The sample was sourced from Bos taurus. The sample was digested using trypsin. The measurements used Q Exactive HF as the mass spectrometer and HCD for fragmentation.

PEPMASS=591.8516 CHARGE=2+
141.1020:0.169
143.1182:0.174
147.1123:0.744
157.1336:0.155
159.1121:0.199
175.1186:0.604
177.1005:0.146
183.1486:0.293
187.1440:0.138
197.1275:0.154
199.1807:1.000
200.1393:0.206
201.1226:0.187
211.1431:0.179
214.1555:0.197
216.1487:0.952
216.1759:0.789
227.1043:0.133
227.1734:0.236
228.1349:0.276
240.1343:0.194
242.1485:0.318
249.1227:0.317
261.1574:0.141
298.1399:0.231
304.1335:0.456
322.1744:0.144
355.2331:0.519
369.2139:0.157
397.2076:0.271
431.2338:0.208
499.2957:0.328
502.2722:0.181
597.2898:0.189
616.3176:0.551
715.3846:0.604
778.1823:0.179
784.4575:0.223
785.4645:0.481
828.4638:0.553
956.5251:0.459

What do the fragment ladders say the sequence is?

The precursor at m/z 591.8516, charge 2+, has a neutral mass of 1181.689 Da.

y series, read from the C-terminus, starting from water plus a proton (19.018):
y1 175.1186: +156.1008 = R
y3 431.2338: +256.1152 = maybe Q + Q
y4 502.2722: +71.0384 = A
y5 616.3176: +114.0454 = N
y6 715.3846: +99.0670 = V
y7 828.4638: +113.0792 = L/I
y8 956.5251: +128.0613 = Q
Last y ion to MH+: 226.17 = maybe L/I + L/I

Starting from a proton (1.007), the b series reads from the N-terminus:
b2 227.1734: +226.1661 = maybe L/I + L/I
b3 355.2331: +128.0597 = Q

Reading, N- to C-terminus: [gap 226.1661]QLVNA[gap 256.1152]R (unresolved stretches are given as masses). I and L are not distinguished.

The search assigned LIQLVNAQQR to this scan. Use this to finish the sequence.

Gap 226.1661 -> LI (226.168)
Gap 256.1152 -> QQ (256.117)
Peptide mass: 1181.688 Da (calculated).

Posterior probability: 0.99
Assignments:
* 175.1186 = y(1)
* 199.1807 = a(2)
* 227.1734 = b(2)
* 355.2331 = b(3)
* 431.2338 = y(3)
* 502.2722 = y(4)
* 616.3176 = y(5)
* 715.3846 = y(6)
* 828.4638 = y(7)
* 956.5251 = y(8)